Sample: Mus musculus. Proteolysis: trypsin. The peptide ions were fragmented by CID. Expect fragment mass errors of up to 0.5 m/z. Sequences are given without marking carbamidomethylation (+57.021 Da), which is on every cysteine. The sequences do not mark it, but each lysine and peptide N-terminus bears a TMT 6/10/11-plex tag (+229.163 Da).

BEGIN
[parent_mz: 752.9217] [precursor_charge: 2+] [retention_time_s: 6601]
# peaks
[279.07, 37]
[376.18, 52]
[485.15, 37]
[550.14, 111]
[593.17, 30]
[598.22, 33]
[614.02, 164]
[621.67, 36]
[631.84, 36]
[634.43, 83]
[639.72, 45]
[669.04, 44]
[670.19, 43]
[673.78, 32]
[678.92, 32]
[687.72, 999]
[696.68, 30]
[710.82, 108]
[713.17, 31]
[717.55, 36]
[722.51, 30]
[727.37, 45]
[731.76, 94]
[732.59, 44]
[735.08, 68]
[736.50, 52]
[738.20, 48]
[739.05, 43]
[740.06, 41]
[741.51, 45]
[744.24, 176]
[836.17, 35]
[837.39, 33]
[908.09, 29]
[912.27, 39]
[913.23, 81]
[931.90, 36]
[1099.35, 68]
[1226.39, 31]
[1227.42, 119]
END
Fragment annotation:
y2 +FL: 279.07
y4 +WQ: 593.17
y6 +DQ: 836.17
b3 +LAA: 485.15
b4 +L: 598.22
b7 +ADQ: 912.27
b9 +WQ: 1226.39
Suggested sequence: LAALADQWQFL 75%; another sequence or form 25%
Measured neutral mass: 1503.829 Da